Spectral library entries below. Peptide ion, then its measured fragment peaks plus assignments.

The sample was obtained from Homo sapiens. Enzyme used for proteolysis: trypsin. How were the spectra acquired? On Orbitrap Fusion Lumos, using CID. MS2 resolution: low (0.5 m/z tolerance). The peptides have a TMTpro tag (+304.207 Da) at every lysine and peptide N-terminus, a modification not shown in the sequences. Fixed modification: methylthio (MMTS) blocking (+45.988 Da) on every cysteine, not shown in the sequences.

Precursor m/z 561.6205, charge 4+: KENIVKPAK
230.17|1.7;
355.30|1.2;
369.27|3.7 "b1++";
388.28|1.1;
433.71|6.1;
451.37|2.6 "y1";
489.39|1.6;
490.83|2.8 "b3++";
526.31|8.8 "y4++";
527.14|1.7;
529.45|1.7;
530.67|1.3;
533.13|2.9;
533.98|1.4;
542.47|26.5 "b6+++";
543.69|1.3;
546.32|2.0;
547.34|8.2 "b4++";
550.24|1.2;
552.53|3.2;
553.39|1.0;
555.32|1.6;
556.23|1.0;
557.20|1.3;
576.03|5.6 "y5++";
596.97|7.8 "b5++";
598.23|1.6;
619.41|14.0 "y3";
620.45|3.9 "y3 13C";
632.56|2.3 "y6++";
647.19|2.6;
666.39|1.1;
671.27|6.0;
672.24|9.3;
689.57|6.2 "y7++";
690.50|3.1;
691.30|3.7;
695.07|68.6;
696.02|41.7;
697.01|100.0;
698.28|2.8;
701.07|1.3;
704.82|8.2;
706.30|4.5;
707.20|1.6;
732.80|4.0;
733.78|3.6;
735.10|3.4;
736.03|2.3;
754.17|4.4 "y8++";
761.18|1.8;
762.03|6.3;
763.00|2.2;
764.53|9.2;
765.19|2.0;
813.23|2.4 "b6++";
892.64|1.2;
960.81|2.7;
961.79|4.4;
962.61|3.0;
963.85|1.7;
966.37|2.5;
967.24|4.4;
968.27|4.6
Confidence: very high, 99%

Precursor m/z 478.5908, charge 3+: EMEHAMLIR
175.07|4.7 "y1";
249.08|4.9;
288.18|5.2 "y2";
333.21|5.2;
335.47|3.6;
359.14|3.5;
370.81|53.9 "y6++";
384.18|8.3;
386.20|5.2;
392.30|6.9;
395.51|5.2;
401.29|11.6 "y3";
402.27|20.4;
405.50|3.5;
407.01|3.7;
408.82|18.5;
412.12|15.6;
416.29|100.0 "b4++";
427.84|5.5;
429.06|3.9;
434.20|21.7 "b1";
435.10|8.4 "b1 13C";
437.79|5.1;
442.95|12.6 "b5-H2O++";
446.26|34.2;
450.17|4.5;
451.60|56.6 "b5++";
452.27|17.0;
456.47|4.0;
460.25|7.4;
460.97|6.4;
464.42|3.4;
465.27|9.0;
467.12|9.1;
469.57|44.9;
470.49|3.6;
472.76|45.4 "precursor-H2O+++";
483.22|5.5;
492.46|4.7;
500.89|10.2 "y8++";
511.14|19.4;
517.44|21.5 "b6++";
522.49|5.4;
532.33|46.7 "y4";
533.23|9.0 "y4 13C";
545.31|21.0;
564.32|3.4;
565.29|13.3 "b2";
566.24|4.0 "b2 13C";
573.96|18.9 "b7++";
580.37|4.6;
603.45|87.0 "y5";
604.32|24.6 "y5 13C";
637.59|16.4;
638.50|4.4;
639.62|13.3;
640.54|11.8;
651.30|6.5;
653.34|3.7;
666.36|3.8 "a3";
694.29|52.0 "b3";
695.41|10.4 "b3 13C";
740.39|9.4 "y6";
741.44|4.9 "y6 13C"
Confidence: very high, 99%